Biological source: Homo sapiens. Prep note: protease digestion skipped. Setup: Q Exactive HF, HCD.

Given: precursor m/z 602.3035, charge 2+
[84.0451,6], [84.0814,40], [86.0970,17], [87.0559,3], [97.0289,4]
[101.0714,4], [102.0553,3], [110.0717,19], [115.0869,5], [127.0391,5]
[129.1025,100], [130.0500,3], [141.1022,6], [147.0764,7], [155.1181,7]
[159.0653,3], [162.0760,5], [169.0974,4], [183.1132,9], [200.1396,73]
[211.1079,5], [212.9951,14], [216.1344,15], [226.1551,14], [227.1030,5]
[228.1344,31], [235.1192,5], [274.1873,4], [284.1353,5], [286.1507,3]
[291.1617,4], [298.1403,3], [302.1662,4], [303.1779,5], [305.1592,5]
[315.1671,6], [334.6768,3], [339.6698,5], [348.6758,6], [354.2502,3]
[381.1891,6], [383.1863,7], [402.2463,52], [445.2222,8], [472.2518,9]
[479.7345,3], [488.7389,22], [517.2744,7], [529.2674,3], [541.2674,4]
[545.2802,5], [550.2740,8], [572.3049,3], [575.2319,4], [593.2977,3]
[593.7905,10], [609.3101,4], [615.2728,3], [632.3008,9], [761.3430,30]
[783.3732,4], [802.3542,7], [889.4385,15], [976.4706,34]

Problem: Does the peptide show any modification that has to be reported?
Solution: Negative.

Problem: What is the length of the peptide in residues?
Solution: Length: 10 residues.

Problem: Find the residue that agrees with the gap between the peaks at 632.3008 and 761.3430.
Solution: The interval measures 129.0422 and matches glutamate (E), residue mass 129.0426.

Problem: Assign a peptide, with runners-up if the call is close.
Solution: NLSKEDDVRQ (prob. 0.99)

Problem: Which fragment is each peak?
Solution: y1 = 147.08, y2 = 303.18, y3 = 402.25, y4 = 517.27, y5 = 632.30, y6 = 761.34, y7 = 889.44, y7 2+ = 445.22, y8 = 976.47, y8 2+ = 488.74, y9 2+ = 545.28, b2 = 228.13, b3 = 315.17, b5 = 572.30, b7 = 802.35, b9 2+ = 529.27, y1-NH3 = 130.05, y2-NH3 = 286.15, y5-NH3 = 615.27, y8-H2O 2+ = 479.73, b2-NH3 = 211.11, b3-NH3 = 298.14, a1 = 87.06, a2 = 200.14, p-H2O 2+ = 593.30, p-NH3 2+ = 593.79, int(SK) = 216.13, imm(E-H2O) = 84.05, imm(K-NH3) = 84.08, imm(L/I) = 86.10, imm(Q) = 101.07, imm(E) = 102.06